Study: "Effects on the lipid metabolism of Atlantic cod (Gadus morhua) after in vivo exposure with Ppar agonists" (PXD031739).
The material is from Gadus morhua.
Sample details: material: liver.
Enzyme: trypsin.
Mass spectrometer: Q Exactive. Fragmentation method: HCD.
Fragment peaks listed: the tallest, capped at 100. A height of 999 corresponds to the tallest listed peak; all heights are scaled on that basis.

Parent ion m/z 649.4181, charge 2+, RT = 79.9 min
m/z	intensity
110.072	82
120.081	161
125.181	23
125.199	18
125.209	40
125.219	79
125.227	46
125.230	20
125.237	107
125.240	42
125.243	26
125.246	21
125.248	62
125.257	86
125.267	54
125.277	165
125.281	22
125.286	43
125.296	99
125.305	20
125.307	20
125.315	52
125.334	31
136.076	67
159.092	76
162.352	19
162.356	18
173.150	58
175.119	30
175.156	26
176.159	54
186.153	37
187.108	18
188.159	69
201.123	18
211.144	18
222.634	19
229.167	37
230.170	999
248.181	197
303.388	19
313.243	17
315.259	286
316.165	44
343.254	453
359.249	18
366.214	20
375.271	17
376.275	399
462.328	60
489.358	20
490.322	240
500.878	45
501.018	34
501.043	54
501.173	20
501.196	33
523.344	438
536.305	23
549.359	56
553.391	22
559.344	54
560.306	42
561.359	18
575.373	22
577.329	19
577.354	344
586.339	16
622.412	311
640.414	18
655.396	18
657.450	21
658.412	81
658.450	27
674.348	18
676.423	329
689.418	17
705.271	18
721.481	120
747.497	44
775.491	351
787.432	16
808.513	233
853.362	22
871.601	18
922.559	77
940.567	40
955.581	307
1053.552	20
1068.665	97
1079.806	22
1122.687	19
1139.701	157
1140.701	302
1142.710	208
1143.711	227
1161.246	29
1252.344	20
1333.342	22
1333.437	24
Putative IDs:
  (tmt)-LFSVVFK(tmt): 0.99
Modifications: a TMT 6/10/11-plex tag on the N-terminus and a TMT 6/10/11-plex tag on K7
Chemical formula: C59[13C]8H106N10[15N]2O13
Theoretical neutral mass: 1296.8211 Da
Matched intensity: 59%
Cleavages seen: 6 of 6
Protein match: 4'-phosphopantetheine phosphatase (pank4, A0A8C5FMK1)
Protein's organism: Gadus morhua
Precursor neutral mass: 1296.822 Da
Ion assignments: 376.275 [y1] | 523.344 [y2] | 622.412 [y3] | 721.481 [y4] | 808.513 [y5] | 955.581 [y6] | 343.254 [b1] | 490.322 [b2] | 577.354 [b3] | 676.423 [b4] | 775.491 [b5] | 922.559 [b6] | 359.249 [y1-NH3] | 559.344 [b3-H2O] | 658.412 [b4-H2O] | 315.259 [a1] | 462.328 [a2] | 549.359 [a3] | 747.497 [a5] | 640.414 [precursor-H2O²⁺] | 187.108 [SV internal] | 120.081 [F immonium] | 230.170 [tag ion]